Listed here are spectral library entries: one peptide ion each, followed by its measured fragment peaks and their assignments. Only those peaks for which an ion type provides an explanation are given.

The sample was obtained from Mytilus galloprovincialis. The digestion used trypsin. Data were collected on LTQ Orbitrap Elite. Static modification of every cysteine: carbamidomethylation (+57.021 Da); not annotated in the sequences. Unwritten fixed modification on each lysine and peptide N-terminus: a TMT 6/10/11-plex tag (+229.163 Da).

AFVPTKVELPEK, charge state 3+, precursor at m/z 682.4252
120.081	11	imm F
230.170	100	intact tag
273.212	13	a1+
301.207	24	b1+
376.276	28	y1+
420.279	14	a2+
448.276	47	b2+
519.348	19	a3+
547.342	44	b3+
556.362	5	internal PTK
602.371	73	y3+
715.455	19	y4+
762.466	4	b10-NH3++
784.477	14	internal PTKVE
844.489	7	y5+
How sure: almost certain

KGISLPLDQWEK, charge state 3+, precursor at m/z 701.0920
159.092	15	imm W
230.170	100	intact tag
326.171	9	internal PLD
376.276	69	y1+
505.316	29	y2+
644.451	6	b2+
691.398	36	y3+
757.534	10	b3+
802.429	21	y4-NH3+
819.459	23	y4+
844.565	58	b4+
929.657	30	a5+
934.480	33	y5+
957.649	28	b5+
1047.563	8	y6+
1144.622	43	y7+
1167.784	7	b7+
1282.818	14	b8+
How sure: almost certain

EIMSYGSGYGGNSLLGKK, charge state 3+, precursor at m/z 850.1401
136.076	34	imm Y
230.170	100	intact tag
331.217	23	a1+
359.213	75	b1+
376.275	25	y1+
444.303	13	a2+
472.296	50	b2+
575.339	8	a3+
603.336	60	b3+
672.355	6	b4-H2O+
690.371	49	b4+
733.534	6	y2+
790.554	58	y3+
835.419	7	b5-H2O+
853.429	13	b5+
903.638	41	y4+
910.452	27	b6+
969.484	6	a7+
997.489	29	b7+
1016.719	14	y5+
1036.493	6	b8-H2O+
1054.511	39	b8+
1103.749	15	y6+
1331.616	6	b11+
1331.842	30	y9+
1417.663	10	a12+
1445.643	12	b12+
1532.684	16	b13+
1551.937	9	y11+
1695.972	10	y13+
How sure: almost certain